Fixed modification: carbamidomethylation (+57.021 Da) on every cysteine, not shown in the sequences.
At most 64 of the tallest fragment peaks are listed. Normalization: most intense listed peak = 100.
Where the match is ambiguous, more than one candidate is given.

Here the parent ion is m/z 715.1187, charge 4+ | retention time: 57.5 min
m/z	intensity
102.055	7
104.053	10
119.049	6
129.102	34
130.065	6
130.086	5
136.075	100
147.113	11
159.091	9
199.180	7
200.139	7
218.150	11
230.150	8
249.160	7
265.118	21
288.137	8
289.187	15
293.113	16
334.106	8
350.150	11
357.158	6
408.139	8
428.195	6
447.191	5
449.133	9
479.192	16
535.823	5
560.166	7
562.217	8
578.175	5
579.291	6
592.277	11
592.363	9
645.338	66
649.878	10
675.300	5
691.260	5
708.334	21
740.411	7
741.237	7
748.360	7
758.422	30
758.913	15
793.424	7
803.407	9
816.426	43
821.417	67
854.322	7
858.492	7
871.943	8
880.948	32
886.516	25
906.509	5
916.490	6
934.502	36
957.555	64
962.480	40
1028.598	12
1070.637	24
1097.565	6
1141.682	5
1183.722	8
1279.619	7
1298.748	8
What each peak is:
ion	m/z
y1 +K	147.113
y2 +A	218.150
y3 +A	289.187
y6 +PCV	645.338
y7 +L	758.422
y8 +K	886.516
y9 +A	957.555
y10 +I	1070.637
y10++	535.823
y11 +L	1183.722
y11++	592.363
y12 +D	1298.748
y12++	649.878
y14++ +SM	758.913
y15++ +D	816.426
y16++ +E	880.948
y17++ +Y	962.480
b2 +TK	230.150
b4 +YW	579.291
b5 +E	708.334
b6 +L	821.417
b7 +I	934.502
b8 +Y	1097.565
y1-H2O	129.102
y1-NH3	130.086
y2-H2O	200.139
y16-H2O++	871.943
b6-H2O	803.407
b7-H2O	916.490
a6	793.424
a7	906.509
int YE-CO	265.118
int YE	293.113
int DSM	334.106
int YW	350.150
int PCV	357.158
int YED	408.139
int PCVA	428.195
int SMDL	447.191
int DSMD	449.133
int YWE	479.192
int YWEL	592.277
E immonium	102.055
M immonium	104.053
Y immonium	136.075
W immonium	159.091
Assignment: TKYWELIYEDSMDLIAKLPCVAAK
Est. probability: 0.99
Precursor mass error: +0.5 ppm
Share of listed intensity explained: 88%
Bonds covered: 18 of 23
Organism: Homo sapiens
Measured neutral mass: 2856.446 Da

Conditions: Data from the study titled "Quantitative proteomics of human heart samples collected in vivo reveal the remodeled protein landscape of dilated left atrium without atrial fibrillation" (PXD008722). Sample origin: Homo sapiens. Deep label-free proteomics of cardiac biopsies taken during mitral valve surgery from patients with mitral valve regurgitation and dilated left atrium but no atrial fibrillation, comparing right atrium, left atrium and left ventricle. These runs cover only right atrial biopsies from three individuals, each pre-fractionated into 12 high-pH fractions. Sample details: material: right atrium biopsy; clinical group: mitral valve regurgitation; fraction: 5. Digestion protease: trypsin. The instrument was Q Exactive, and the fragmentation method was HCD.